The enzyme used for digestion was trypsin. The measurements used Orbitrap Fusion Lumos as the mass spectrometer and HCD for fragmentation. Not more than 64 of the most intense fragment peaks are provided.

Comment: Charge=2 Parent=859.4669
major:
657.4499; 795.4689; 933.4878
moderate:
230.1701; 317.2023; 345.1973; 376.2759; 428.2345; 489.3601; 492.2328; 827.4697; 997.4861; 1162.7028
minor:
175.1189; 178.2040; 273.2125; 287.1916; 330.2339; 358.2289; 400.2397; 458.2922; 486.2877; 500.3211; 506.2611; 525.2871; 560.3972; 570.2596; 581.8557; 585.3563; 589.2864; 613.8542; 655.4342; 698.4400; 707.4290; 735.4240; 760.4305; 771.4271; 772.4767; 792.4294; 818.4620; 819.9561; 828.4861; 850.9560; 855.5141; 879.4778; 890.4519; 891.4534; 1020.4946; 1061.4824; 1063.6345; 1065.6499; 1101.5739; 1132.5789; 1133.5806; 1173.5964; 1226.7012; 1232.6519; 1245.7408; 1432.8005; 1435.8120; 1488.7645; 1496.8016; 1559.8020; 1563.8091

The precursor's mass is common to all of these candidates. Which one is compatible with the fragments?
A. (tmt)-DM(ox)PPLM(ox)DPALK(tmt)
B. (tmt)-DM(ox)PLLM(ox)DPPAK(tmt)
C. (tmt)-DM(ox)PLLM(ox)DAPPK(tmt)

A
Matched fragment ions of the b and y series: 11 for A, 6 for B and 6 for C.

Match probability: 99%
What each peak is:
- 376.2759: y1 +K(tmt)
- 489.3601: y2 +L
- 560.3972: y3 +A
- 657.4499: y4 +P
- 772.4767: y5 +D
- 1226.7012: y9
- 613.8542: y9++
- 345.1973: b1 +(tmt)-D
- 492.2328: b2 +M(ox)
- 589.2864: b3 +P
- 1061.4824: b7
- 855.5141: y6-CH4SO
- 1065.6499: y8-CH4SO
- 1162.7028: y9-CH4SO
- 581.8557: y9-CH4SO++
- 428.2345: b2-CH4SO
- 525.2871: b3-CH4SO
- 735.4240: b5-CH4SO
- 997.4861: b7-CH4SO
- 317.2023: a1
- 827.4697: p-CH4SO++
- 850.9560: p-NH3++
- 570.2596: internal PPLM(ox)D
- 230.1701: tag ion
Probably mixed in: (tmt)-GAQVIENC(cam)AVTGIR/2 at m/z 858.97, with y1 175.1189, b2 358.2289, b3 486.2877, b4 585.3563, b5 698.4400, y8 890.4519, y10 1132.5789